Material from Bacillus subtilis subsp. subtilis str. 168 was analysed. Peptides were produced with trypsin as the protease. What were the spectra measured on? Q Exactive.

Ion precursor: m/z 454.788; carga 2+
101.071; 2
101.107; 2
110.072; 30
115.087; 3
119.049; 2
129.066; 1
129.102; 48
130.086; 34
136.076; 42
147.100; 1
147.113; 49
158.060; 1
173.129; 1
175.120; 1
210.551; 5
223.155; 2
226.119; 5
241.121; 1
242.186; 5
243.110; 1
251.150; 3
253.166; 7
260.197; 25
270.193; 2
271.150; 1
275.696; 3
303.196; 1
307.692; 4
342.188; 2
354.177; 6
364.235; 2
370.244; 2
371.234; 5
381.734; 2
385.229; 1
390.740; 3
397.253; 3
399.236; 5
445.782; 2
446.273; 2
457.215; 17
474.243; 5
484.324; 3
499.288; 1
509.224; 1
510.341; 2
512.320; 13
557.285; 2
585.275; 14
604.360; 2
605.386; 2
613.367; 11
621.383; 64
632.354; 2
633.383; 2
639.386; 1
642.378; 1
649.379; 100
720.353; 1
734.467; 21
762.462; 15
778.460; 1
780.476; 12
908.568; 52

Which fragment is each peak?
Imm-K 101.107; Imm-H 110.072; y1-H2O 129.102; y1-NH3 130.086; y1 147.113; int LH-CO 223.155; y2-H2O 242.186; int LH 251.150; b2-NH3 253.166; y2 260.197; b2 270.193; int LHL 364.235; b6 2+ 381.734; y3 397.253; b3 399.236; prec-H2O 2+ 445.782; prec-NH3 2+ 446.273; a4 484.324; y4 510.341; b4 512.320; a5 621.383; b5-NH3 632.354; y5 639.386; b5 649.379; a6 734.467; b6 762.462; y6-NH3 778.460; prec 908.568

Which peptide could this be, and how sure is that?
LRELHLK, 0.99

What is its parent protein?
Mannose-6-phosphate isomerase ManA (manA, O31646), residues 205 to 211.

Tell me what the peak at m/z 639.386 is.
The peak at m/z 639.386 comes from y5, that is, the last 5 residues (ELHLK), charge 1+.

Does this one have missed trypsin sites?
Cleavage did not occur after R2; the total is 1.